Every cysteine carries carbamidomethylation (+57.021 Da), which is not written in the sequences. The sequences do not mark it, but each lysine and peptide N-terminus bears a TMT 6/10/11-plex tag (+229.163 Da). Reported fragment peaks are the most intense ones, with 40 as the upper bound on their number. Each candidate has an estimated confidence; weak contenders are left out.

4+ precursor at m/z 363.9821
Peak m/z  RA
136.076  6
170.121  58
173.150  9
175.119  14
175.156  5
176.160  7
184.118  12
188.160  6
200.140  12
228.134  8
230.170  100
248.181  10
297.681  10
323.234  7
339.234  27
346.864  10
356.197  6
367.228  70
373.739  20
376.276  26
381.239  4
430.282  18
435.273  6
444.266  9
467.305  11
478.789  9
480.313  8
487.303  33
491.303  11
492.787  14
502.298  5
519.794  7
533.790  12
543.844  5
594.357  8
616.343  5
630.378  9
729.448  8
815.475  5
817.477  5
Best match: HLNIVRDK
Estimated confidence: 99%
Formula: C59[13C]8H115N17[15N]2O16; Error: +1.0 ppm; Share of listed intensity explained: 64%; Backbone bonds with an ion: 6 of 7; From protein: Protein O-mannosyl-transferase TMTC3 (TMTC3, Q6ZXV5); Taxon: Homo sapiens; Observed mass: 1451.899 Da; Order not fixed by the main ion series: V5-R6
Matched peaks: y1 at 376.276 | y2 at 491.303 | y4²⁺ at 373.739 | y5²⁺ at 430.282 | y6²⁺ at 487.303 | y7²⁺ at 543.844 | b1 at 367.228 | b1²⁺ at 184.118 | b2 at 480.313 | b3 at 594.357 | b3²⁺ at 297.681 | y3-NH3 at 630.378 | y4-NH3 at 729.448 | y6-NH3²⁺ at 478.789 | a1 at 339.234 | internal LN-CO at 200.140 | internal LN at 228.134 | tag ion at 230.170

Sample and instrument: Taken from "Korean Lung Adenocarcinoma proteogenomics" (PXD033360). Organism of origin: Homo sapiens. The sample: material: lung tissue; clinical group: never-smoker lung adenocarcinoma without EGFR or ALK alteration; extract: tryptic peptides, high-pH reversed-phase fraction, global proteome; fraction: 13. The protein sample was treated with trypsin for digestion. Mass spectrometer Q Exactive, fragmentation HCD.